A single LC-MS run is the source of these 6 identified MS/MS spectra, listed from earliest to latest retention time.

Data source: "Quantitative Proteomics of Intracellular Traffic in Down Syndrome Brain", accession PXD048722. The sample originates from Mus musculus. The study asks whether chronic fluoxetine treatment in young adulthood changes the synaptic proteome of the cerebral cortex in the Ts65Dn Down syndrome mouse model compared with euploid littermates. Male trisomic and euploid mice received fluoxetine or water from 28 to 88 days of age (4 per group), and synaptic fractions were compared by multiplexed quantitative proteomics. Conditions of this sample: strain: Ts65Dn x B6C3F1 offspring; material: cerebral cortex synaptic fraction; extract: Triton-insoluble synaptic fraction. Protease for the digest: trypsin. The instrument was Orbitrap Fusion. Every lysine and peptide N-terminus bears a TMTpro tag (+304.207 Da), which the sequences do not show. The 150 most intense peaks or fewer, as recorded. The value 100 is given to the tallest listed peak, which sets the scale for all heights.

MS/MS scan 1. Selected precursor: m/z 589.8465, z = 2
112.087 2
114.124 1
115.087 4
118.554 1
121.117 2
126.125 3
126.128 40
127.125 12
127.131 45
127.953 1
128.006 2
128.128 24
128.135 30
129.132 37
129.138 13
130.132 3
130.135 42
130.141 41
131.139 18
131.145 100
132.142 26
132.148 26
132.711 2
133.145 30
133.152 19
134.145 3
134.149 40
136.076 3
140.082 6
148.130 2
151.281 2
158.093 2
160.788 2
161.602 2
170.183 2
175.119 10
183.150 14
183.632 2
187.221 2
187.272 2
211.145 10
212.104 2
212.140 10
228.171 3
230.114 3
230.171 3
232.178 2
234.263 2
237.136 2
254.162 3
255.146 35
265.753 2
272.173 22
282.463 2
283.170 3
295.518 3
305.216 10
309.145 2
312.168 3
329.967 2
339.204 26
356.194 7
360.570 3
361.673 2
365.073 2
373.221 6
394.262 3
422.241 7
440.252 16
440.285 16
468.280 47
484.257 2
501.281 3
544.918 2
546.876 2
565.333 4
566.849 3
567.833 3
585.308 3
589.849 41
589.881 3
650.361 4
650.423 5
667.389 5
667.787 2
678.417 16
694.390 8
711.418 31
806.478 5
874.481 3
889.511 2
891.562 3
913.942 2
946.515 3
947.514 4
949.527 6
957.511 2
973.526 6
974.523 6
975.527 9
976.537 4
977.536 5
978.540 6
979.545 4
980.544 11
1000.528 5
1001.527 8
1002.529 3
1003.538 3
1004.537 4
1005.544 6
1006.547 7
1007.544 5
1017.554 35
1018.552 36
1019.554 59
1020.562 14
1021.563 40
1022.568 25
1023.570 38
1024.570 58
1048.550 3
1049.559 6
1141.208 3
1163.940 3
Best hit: YPIQTPR
Probability: 0.99
Not ruled out: -
Intensity explained: 60% | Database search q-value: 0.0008 | Order taken from the database: none
Matched peaks:
imm R-NH3	112.087
reporter	126.125
reporter	126.128
reporter	127.125
reporter	127.131
reporter	128.128
reporter	128.135
reporter	129.132
reporter	129.138
reporter	130.132
reporter	130.135
reporter	130.141
reporter	131.139
reporter	131.145
reporter	132.142
reporter	132.148
reporter	133.145
reporter	133.152
reporter	134.145
reporter	134.149
imm Y	136.076
y1-NH3	158.093
y1	175.119
y2-H2O	254.162
y2-NH3	255.146
y2	272.173
whole tag	305.216
int(PIQ)	339.204
y3-NH3	356.194
y3	373.221
int(PIQT)	440.252
a1	440.285
b1	468.280
y4-NH3	484.257
y4	501.281
b2	565.333
precursor 2+	589.849
a3	650.423
b3	678.417
y6-NH3	694.390
y6	711.418
b4	806.478
b5-H2O	889.511

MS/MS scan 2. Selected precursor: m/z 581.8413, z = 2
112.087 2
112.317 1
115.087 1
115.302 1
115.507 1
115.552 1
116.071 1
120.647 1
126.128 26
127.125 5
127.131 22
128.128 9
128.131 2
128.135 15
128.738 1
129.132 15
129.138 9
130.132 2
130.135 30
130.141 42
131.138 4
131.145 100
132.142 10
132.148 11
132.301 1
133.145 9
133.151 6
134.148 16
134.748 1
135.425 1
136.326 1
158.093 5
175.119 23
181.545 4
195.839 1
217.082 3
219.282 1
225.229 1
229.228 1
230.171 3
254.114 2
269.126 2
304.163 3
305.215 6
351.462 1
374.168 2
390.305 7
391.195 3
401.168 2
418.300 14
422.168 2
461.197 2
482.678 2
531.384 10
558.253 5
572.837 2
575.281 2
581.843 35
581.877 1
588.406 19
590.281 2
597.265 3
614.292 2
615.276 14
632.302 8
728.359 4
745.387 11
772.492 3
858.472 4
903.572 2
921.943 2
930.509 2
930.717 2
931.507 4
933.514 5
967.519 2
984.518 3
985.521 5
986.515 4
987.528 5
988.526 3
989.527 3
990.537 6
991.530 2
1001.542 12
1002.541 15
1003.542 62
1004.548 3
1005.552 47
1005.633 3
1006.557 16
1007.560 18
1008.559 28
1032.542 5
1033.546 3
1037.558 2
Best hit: LLGPSSER
Probability: 0.99
Not ruled out: -
Intensity explained: 62% | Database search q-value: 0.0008 | Order taken from the database: P4-S5
Matched peaks:
imm R-NH3	112.087
reporter	126.128
reporter	127.125
reporter	127.131
reporter	128.128
reporter	128.131
reporter	128.135
reporter	129.132
reporter	129.138
reporter	130.132
reporter	130.135
reporter	130.141
reporter	131.138
reporter	131.145
reporter	132.142
reporter	132.148
reporter	133.145
reporter	133.151
reporter	134.148
y1-NH3	158.093
y1	175.119
y2	304.163
whole tag	305.215
y3-NH3	374.168
a1	390.305
y3	391.195
int(PSSE)	401.168
b1	418.300
y4-NH3	461.197
b2	531.384
y5-NH3	558.253
precursor-H2O 2+	572.837
y5	575.281
precursor 2+	581.843
b3	588.406
y6-H2O	614.292
y6-NH3	615.276
y6	632.302
y7-NH3	728.359
y7	745.387
b5	772.492

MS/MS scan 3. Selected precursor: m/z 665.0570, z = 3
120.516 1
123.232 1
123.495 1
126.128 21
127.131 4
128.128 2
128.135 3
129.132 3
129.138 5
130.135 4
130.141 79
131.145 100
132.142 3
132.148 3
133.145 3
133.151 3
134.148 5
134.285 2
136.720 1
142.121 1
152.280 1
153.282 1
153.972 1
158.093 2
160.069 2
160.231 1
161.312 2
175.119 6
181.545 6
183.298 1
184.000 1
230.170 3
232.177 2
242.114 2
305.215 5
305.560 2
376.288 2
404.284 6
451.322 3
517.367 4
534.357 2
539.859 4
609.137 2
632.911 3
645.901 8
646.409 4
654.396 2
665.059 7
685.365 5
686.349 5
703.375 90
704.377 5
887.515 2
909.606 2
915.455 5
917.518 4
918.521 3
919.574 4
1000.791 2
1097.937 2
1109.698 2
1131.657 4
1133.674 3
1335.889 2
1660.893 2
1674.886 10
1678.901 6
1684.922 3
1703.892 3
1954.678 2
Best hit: VLEKPDPGSLSSR
Probability: 0.90
Not ruled out: -
Intensity explained: 79% | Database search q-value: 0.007 | Order taken from the database: E3-K4, P5-D6, P7-S12
Matched peaks:
reporter	126.128
reporter	127.131
reporter	128.128
reporter	128.135
reporter	129.132
reporter	129.138
reporter	130.135
reporter	130.141
reporter	131.145
reporter	132.142
reporter	132.148
reporter	133.145
reporter	133.151
reporter	134.148
y1-NH3	158.093
y1	175.119
int(PGS)	242.114
whole tag	305.215
a1	376.288
b1	404.284
b2	517.367
b4 2+	539.859
b6 2+	645.901
precursor 3+	665.059
y7-H2O	685.365
y7-NH3	686.349
y7	703.375
y7 isotope	704.377
y9	915.455

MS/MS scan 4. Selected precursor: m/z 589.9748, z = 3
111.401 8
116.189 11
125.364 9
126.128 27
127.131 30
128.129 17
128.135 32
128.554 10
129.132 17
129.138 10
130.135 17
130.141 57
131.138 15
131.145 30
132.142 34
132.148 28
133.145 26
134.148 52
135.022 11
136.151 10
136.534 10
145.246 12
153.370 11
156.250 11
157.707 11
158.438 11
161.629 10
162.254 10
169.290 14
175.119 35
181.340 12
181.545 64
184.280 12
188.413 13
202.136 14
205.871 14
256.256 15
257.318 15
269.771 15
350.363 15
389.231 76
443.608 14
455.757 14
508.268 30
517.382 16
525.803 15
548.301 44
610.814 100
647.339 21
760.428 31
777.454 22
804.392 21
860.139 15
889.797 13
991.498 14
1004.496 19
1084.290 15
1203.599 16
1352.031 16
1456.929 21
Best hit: GADAQEDLRWFR
Probability: 0.90
Not ruled out: -
Intensity explained: 60% | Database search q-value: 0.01 | Order taken from the database: G1-D3, A4-D7, L8-R9, W10-F11
Matched peaks:
reporter	126.128
reporter	127.131
reporter	128.129
reporter	128.135
reporter	129.132
reporter	129.138
reporter	130.135
reporter	130.141
reporter	131.138
reporter	131.145
reporter	132.142
reporter	132.148
reporter	133.145
reporter	134.148
y1	175.119
y5 2+	389.231
y3	508.268
b3	548.301
y9 2+	610.814
y4-NH3	647.339
y5-NH3	760.428
y5	777.454
y7-NH3	1004.496
y9-NH3	1203.599

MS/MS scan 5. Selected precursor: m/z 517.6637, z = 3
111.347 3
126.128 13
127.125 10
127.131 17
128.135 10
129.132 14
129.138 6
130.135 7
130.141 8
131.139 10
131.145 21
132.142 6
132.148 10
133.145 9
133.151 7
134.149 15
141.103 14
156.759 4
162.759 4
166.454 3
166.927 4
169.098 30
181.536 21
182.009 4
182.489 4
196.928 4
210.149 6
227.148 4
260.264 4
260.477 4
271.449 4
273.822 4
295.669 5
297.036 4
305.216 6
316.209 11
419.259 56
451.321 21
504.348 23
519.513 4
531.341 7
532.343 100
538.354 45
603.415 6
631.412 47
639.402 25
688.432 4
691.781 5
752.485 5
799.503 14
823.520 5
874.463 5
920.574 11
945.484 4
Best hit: NIVPALTSK
Probability: 0.99
Not ruled out: -
Intensity explained: 82% | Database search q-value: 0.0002 | Order taken from the database: none
Matched peaks:
reporter	126.128
reporter	127.125
reporter	127.131
reporter	128.135
reporter	129.132
reporter	129.138
reporter	130.135
reporter	130.141
reporter	131.139
reporter	131.145
reporter	132.142
reporter	132.148
reporter	133.145
reporter	133.151
reporter	134.149
int(PA-CO)	141.103
int(PA)	169.098
whole tag	305.216
b1	419.259
y1	451.321
a2	504.348
b2	532.343
y2	538.354
a3	603.415
b3	631.412
y3	639.402
y4	752.485
b5	799.503
y5	823.520
y6	920.574

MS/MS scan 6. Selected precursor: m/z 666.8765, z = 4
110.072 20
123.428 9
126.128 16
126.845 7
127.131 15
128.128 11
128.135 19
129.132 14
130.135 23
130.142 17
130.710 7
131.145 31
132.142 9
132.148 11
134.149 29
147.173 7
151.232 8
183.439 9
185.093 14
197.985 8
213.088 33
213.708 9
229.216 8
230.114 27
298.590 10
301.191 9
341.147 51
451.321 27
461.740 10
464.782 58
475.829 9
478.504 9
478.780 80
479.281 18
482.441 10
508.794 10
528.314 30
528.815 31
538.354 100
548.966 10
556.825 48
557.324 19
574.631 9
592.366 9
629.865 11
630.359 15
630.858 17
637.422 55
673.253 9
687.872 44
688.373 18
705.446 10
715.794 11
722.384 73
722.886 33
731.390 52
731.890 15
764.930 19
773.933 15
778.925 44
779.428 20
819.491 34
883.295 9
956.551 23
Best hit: SLSLGGHVGFDSLPDQLVSK
Probability: 0.99
Not ruled out: -
Intensity explained: 78% | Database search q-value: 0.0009 | Order taken from the database: S1-S3, L13-L17
Matched peaks:
imm H	110.072
reporter	126.128
reporter	127.131
reporter	128.128
reporter	128.135
reporter	129.132
reporter	130.135
reporter	130.142
reporter	131.145
reporter	132.142
reporter	132.148
reporter	134.149
int(PD-CO)	185.093
int(PD)	213.088
int(PDQ)	341.147
y1	451.321
b7 2+	478.780
b7 2+ isotope	479.281
b8 2+	528.314
b8 2+ isotope	528.815
y2	538.354
b9 2+	556.825
b9 2+ isotope	557.324
b3	592.366
b10 2+	630.359
b10 2+ isotope	630.858
y3	637.422
b11 2+	687.872
b11 2+ isotope	688.373
b4	705.446
b12-H2O 2+	722.384
b12-H2O 2+ isotope	722.886
b12 2+	731.390
b12 2+ isotope	731.890
b13-H2O 2+	778.925
b13-H2O 2+ isotope	779.428
b6	819.491
b7	956.551